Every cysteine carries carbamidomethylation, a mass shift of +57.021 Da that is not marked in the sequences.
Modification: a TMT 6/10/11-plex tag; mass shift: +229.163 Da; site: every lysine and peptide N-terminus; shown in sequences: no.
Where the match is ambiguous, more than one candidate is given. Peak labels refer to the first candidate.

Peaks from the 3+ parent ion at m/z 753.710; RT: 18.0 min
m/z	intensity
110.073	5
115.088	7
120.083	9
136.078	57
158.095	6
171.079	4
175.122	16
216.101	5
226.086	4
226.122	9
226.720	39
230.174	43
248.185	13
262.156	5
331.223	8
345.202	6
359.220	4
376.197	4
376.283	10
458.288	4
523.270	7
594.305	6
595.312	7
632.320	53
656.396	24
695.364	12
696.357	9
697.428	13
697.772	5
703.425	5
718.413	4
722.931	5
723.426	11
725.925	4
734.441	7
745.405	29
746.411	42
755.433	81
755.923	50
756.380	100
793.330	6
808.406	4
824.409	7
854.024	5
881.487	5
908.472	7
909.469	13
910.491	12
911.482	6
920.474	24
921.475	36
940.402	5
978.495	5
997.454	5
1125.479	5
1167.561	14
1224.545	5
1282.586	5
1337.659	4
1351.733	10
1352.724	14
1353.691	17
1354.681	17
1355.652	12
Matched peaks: [(175.122, "y1 +R"), (262.156, "y2 +S"), (376.197, "y3 +N"), (523.270, "y4 +F"), (594.305, "y5 +A"), (695.364, "y6 +T"), (920.474, "y8 +PQ"), (359.220, "b1 +E"), (632.320, "b4 +TGD"), (745.405, "b5 +I"), (908.472, "b6 +Y"), (158.095, "y1-NH3"), (331.223, "a1"), (120.083, "F immonium"), (136.078, "Y immonium"), (230.174, "whole tag"), (696.357, "y6+i")]
Peptide call: ETGDIYSTNEPQTAFNSR
Match confidence: high
Next best: none in contention
PTMs: only the fixed ones; Formula: C93[13C]4H148N25[15N]O36; Cleavages seen: 11 of 17; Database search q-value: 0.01; Neutral mass: 2258.108 Da; Order not fixed by the main ion series: T2-D4, S7-E10, P11-Q12

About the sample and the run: Sample species: Arabidopsis thaliana. Sample details: material: whole seedlings. Cleavage enzyme: trypsin. Mass spectrometer: Q Exactive. Fragmentation method: HCD.